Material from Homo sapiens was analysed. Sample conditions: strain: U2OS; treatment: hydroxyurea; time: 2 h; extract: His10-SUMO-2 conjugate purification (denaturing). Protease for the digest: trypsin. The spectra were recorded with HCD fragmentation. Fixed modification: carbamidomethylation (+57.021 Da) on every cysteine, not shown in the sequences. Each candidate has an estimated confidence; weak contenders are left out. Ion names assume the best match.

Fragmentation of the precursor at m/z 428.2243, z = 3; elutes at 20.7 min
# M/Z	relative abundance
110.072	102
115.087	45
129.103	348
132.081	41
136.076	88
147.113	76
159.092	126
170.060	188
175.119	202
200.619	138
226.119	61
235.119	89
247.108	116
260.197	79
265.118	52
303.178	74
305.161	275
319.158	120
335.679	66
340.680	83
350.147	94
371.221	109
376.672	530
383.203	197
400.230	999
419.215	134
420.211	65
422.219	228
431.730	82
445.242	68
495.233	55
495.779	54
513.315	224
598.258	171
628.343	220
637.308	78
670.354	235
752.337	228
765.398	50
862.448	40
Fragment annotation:
y1 +R 175.12
y2 +Q 303.18
y3 +P 400.23
y3^2+ 200.62
y4 +I 513.32
y5 +D 628.34
y6 +H 765.40
y6^2+ 383.20
y7 +P 862.45
y7^2+ 431.73
y8^2+ +K 495.78
b5-18 637.31
b5-18^2+ 319.16
b6-18 752.34
b6-18^2+ 376.67
a2 265.12
precursor-18^3+ 422.22
internal-PQ 226.12
internal-PH 235.12
internal-PHD 350.15
immonium H 110.07
immonium Y 136.08
Leading candidate: EYKPHDIPQR, probability 99%
Calculated monoisotopic mass: 1281.6466 Da; Error: +3.5 ppm; Cleavages seen: 8 of 9; From protein: Lysine-specific demethylase 5B (KDM5B, Q9UGL1); Taxon: Homo sapiens; Observed mass: 1281.651 Da; Order not shown by the fragments: E1-Y2